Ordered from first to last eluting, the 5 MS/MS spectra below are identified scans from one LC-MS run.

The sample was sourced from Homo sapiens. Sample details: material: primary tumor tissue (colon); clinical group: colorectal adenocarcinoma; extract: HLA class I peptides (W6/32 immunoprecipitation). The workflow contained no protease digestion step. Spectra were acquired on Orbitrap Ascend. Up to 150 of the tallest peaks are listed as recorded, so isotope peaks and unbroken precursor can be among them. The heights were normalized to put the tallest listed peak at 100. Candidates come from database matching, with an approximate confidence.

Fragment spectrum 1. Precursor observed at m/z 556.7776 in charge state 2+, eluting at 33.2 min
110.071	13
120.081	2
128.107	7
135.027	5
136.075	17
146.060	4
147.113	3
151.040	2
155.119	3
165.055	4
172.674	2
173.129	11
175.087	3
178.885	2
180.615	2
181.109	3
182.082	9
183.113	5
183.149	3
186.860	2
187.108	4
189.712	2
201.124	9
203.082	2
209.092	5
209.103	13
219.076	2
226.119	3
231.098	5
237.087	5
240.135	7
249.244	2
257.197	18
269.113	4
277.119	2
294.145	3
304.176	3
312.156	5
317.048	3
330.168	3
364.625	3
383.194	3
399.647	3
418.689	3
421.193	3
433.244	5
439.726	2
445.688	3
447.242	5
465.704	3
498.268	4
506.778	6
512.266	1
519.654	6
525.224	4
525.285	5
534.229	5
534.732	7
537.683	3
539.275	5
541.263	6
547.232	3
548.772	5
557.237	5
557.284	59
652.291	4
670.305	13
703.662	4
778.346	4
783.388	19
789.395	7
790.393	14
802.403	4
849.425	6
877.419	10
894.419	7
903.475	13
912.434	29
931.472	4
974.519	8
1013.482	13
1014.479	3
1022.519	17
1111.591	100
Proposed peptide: VTEIEKGSSY [very strong]
Annotated peaks: 136.075 (imm(Y)); 173.129 (a2); 182.082 (y1); 183.113 (b2-H2O); 201.124 (b2); 269.113 (y2); 312.156 (b3-H2O); 330.168 (b3); 383.194 (y7-H2O 2+); 541.263 (y5); 652.291 (y6-H2O); 670.305 (y6); 783.388 (y7); 894.419 (y8-H2O); 903.475 (a9); 912.434 (y8); 931.472 (b9); 1013.482 (y9); 1014.479 (y9 iso1)

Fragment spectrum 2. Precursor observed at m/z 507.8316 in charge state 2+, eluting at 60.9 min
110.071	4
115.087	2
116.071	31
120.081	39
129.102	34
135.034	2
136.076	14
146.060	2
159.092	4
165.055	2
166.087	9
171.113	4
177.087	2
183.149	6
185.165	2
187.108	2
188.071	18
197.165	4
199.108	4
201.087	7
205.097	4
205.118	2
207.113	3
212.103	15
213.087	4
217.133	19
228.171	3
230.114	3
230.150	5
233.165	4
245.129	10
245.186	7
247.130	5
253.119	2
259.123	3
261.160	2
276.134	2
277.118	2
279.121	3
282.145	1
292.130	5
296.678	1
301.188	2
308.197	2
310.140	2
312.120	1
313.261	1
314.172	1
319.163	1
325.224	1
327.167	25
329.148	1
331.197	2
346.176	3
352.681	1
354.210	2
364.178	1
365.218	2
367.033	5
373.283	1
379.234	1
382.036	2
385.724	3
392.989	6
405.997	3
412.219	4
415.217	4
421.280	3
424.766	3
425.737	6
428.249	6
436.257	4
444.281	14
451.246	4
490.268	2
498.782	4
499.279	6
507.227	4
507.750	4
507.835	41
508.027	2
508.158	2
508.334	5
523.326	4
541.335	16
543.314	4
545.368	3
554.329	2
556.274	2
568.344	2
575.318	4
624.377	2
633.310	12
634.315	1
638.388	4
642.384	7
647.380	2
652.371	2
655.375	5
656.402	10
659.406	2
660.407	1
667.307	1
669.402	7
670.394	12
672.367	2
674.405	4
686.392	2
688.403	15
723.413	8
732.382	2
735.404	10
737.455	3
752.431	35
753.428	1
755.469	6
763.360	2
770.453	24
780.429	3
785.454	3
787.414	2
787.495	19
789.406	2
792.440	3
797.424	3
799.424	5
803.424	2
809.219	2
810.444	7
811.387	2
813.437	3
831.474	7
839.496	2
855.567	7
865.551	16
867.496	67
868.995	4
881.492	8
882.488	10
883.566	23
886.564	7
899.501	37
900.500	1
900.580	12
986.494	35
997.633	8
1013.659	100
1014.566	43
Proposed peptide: KVLEATKLL [strong]
Annotated peaks: 228.171 (b2); 245.186 (y2); 313.261 (a3); 373.283 (y3); 507.835 (precursor 2+); 508.334 (precursor 2+ iso1); 523.326 (b5-H2O); 541.335 (b5); 545.368 (y5); 624.377 (b6-H2O); 642.384 (b6); 656.402 (y6-H2O); 674.405 (y6); 787.495 (y7); 855.567 (a8); 865.551 (b8-H2O); 883.566 (b8); 886.564 (y8)

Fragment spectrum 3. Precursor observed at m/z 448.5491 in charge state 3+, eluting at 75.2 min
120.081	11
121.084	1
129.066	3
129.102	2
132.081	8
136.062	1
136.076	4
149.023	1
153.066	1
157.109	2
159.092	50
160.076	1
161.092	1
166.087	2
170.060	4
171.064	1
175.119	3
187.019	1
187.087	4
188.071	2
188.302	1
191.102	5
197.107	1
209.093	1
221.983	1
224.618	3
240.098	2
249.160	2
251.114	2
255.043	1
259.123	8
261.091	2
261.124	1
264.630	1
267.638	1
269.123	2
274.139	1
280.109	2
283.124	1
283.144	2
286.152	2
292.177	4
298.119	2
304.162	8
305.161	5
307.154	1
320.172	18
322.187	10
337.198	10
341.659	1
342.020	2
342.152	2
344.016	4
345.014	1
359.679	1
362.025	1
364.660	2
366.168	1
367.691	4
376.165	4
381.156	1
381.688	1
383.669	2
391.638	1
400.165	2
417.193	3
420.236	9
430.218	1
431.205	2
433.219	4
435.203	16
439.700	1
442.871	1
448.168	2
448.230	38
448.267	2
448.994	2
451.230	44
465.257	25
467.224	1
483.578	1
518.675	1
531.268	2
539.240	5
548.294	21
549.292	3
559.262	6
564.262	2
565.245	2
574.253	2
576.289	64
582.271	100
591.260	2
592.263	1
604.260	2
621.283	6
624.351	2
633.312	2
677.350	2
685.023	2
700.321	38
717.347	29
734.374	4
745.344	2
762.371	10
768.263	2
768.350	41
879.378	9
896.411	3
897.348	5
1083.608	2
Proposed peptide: RYQQWMERF [very strong]
Annotated peaks: 120.081 (imm(F)); 121.084 (imm(F) iso1); 136.076 (imm(Y)); 159.092 (imm(W)); 166.087 (y1); 224.618 (b3 2+); 261.091 (internal ME); 283.124 (y4-NH3 2+); 286.152 (internal ER); 292.177 (a2); 305.161 (y2-NH3); 320.172 (b2); 322.187 (y2); 376.165 (y5-NH3 2+); 381.688 (b5 2+); 417.193 (internal MER); 420.236 (a3); 430.218 (b3-H2O); 431.205 (b3-NH3); 433.219 (y3-H2O); 439.700 (y6-H2O 2+); 442.871 (precursor-NH3 3+); 451.230 (y3); 548.294 (a4); 559.262 (b4-NH3); 564.262 (y4-H2O); 565.245 (y4-NH3); 576.289 (b4); 582.271 (y4); 734.374 (a5); 745.344 (b5-NH3); 762.371 (b5); 768.350 (y5); 879.378 (y6-NH3); 896.411 (y6)

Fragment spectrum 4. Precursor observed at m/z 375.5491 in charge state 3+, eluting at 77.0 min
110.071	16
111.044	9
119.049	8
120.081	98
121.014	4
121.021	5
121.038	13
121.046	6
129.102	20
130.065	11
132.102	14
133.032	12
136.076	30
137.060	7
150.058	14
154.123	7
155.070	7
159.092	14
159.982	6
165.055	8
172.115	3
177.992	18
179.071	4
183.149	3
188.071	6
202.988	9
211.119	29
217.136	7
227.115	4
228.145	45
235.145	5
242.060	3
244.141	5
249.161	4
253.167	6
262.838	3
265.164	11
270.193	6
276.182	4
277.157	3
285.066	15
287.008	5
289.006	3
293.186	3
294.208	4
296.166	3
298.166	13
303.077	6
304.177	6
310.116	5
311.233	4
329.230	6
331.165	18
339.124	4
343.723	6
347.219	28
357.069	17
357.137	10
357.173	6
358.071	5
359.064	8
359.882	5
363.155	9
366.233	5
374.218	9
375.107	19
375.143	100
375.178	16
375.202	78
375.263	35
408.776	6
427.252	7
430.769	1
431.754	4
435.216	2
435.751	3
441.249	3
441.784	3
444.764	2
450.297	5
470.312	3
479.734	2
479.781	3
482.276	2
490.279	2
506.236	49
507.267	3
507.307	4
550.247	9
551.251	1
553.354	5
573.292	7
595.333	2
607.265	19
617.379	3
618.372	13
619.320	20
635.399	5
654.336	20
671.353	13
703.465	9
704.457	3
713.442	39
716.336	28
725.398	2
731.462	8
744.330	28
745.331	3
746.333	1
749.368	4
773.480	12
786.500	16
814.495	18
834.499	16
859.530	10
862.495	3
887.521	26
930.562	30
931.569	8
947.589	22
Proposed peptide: LRYGKIMIM [strong]
Annotated peaks: 136.076 (imm(Y)); 150.058 (y1); 253.167 (b2-NH3); 270.193 (b2); 366.233 (b6 2+); 431.754 (b7 2+); 479.781 (b8-NH3 2+); 490.279 (b4); 507.267 (y4); 618.372 (b5); 703.465 (a6); 713.442 (b6-H2O); 731.462 (b6); 834.499 (a7); 862.495 (b7)
Probably co-isolated: RSLLFRNAF/3 at m/z 375.22, with 244.141 (b2); 470.312 (b4); 617.379 (b5); 654.336 (y5); 773.480 (b6); 887.521 (b7)

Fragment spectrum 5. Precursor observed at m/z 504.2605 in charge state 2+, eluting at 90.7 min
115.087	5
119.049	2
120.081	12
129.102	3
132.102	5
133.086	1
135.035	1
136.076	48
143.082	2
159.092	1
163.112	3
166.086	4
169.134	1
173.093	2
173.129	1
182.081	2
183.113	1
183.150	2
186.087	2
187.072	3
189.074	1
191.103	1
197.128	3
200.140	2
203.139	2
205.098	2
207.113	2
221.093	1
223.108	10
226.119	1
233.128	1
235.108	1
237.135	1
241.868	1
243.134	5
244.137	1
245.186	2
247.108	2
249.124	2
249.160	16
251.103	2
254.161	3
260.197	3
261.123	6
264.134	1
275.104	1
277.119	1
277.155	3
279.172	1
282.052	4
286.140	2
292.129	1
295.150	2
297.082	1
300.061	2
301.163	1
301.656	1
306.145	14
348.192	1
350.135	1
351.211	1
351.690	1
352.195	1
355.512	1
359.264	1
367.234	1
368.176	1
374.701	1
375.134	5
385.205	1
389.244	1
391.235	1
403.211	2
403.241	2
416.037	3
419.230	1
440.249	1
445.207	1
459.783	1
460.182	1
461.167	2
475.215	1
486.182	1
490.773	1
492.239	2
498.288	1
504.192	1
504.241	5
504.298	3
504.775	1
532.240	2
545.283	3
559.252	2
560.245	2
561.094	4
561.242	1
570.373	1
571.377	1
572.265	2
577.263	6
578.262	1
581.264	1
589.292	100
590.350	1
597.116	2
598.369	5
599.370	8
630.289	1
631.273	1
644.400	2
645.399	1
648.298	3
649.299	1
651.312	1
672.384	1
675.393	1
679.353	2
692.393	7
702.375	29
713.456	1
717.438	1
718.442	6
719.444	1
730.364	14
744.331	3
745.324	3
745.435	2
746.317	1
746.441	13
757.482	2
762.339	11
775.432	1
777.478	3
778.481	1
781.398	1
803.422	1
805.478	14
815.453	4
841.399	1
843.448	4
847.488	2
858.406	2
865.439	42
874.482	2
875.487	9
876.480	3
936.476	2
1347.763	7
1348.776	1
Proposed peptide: AAYLPRMW [very strong]
Annotated peaks: 115.087 (a2); 136.076 (imm(Y)); 143.082 (b2); 159.092 (imm(W)); 205.098 (y1); 207.113 (internal AY-CO); 235.108 (internal AY); 249.160 (internal YL-CO); 254.161 (internal PR); 277.155 (internal YL); 295.150 (y4 2+); 306.145 (b3); 348.192 (internal AYL); 351.690 (y5 2+); 385.205 (internal PRM); 391.235 (a4); 419.230 (b4); 475.215 (y3-NH3); 492.239 (y3); 498.288 (internal LPRM); 572.265 (y4-NH3); 589.292 (y4); 672.384 (b6); 702.375 (y5); 775.432 (a7); 803.422 (b7); 865.439 (y6); 936.476 (y7)